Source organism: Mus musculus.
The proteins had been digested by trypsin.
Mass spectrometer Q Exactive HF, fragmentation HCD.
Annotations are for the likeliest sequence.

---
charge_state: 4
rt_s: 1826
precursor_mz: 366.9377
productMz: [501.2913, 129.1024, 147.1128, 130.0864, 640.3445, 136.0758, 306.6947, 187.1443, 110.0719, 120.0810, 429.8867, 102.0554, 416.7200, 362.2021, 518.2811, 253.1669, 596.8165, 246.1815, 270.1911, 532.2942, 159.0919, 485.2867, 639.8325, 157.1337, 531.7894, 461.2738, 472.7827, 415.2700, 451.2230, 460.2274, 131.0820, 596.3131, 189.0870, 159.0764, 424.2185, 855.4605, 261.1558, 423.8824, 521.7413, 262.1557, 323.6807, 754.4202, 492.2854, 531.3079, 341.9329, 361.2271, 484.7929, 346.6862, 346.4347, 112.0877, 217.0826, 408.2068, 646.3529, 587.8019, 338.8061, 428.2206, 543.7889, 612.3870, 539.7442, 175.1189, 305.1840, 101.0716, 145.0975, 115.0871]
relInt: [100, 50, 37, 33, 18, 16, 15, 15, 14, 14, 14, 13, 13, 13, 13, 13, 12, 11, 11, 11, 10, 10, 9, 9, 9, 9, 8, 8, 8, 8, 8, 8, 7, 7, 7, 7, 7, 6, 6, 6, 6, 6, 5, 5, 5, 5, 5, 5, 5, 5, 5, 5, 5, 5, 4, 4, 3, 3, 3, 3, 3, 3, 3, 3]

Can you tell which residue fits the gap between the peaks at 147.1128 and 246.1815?
The residue mass of valine (V) is 99.0684, which matches the gap of 99.0687.

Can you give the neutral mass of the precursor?
1463.722 Da, i.e. (m/z − 1.00728) × 4.

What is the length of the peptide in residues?
Residues: 11.

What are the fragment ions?
m/z 129.10: y1-18
m/z 147.11: y1
m/z 130.09: y1-17
m/z 102.06: immonium E
m/z 416.72: y6(2+)
m/z 253.17: b2-17
m/z 246.18: y2
m/z 270.19: b2
m/z 159.09: immonium W
m/z 451.22: y10(3+)
m/z 323.68: y5(2+)
m/z 112.09: immonium R-17
m/z 408.21: y6-17(2+)
m/z 646.35: y5

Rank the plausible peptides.
LRM[Oxidation]ESWDREVK (99%)

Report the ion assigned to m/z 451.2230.
For m/z 451.2230, the assignment is y10(3+): the last 10 residues (RMESWDREVK), charge 3+.

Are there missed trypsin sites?
Cleavage was missed after R2 and R8, for a total of 2.